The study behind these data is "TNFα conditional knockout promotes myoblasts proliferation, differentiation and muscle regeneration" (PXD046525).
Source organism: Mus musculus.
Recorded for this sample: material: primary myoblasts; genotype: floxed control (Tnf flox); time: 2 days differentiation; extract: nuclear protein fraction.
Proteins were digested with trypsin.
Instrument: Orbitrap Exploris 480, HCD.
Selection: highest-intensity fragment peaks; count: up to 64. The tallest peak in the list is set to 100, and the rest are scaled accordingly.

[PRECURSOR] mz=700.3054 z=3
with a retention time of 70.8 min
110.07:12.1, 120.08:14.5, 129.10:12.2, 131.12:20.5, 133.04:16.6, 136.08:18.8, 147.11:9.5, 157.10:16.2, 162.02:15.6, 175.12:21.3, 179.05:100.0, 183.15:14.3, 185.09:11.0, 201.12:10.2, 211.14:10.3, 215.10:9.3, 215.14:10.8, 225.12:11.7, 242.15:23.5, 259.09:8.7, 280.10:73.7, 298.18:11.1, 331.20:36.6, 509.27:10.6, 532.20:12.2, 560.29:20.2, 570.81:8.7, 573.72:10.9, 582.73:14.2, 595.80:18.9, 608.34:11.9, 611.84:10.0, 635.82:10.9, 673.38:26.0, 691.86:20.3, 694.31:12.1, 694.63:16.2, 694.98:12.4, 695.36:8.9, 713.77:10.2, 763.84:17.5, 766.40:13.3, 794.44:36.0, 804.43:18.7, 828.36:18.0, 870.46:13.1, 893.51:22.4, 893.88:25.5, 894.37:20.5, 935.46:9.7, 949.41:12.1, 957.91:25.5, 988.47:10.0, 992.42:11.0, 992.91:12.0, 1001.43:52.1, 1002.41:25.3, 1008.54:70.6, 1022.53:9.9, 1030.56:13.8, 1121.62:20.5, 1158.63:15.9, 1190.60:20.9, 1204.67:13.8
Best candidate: PSQMEHAMETMMLTFHR, carrying a sodium ion in place of a proton (+21.982 Da) at an undetermined site
Confidence in the match: 90%
Other possibilities: none found
Taxon: Mus musculus | Precursor neutral mass: 2097.894 Da
Annotated peaks:
mz,ion
110.07,H immonium
120.08,F immonium
157.10,a2
175.12,y1
185.09,b2
532.20,b9²⁺
560.29,y4
573.72,b10-H2O²⁺
582.73,b10²⁺
673.38,y5
694.31,precursor-H2O³⁺
694.63,precursor-NH3³⁺
713.77,b12²⁺
763.84,y12²⁺
804.43,y6
828.36,y13²⁺
893.88,y14²⁺
894.37,b15²⁺
935.46,y7
957.91,y15²⁺
992.42,y16-H2O²⁺
992.91,y16-NH3²⁺
1001.43,y16²⁺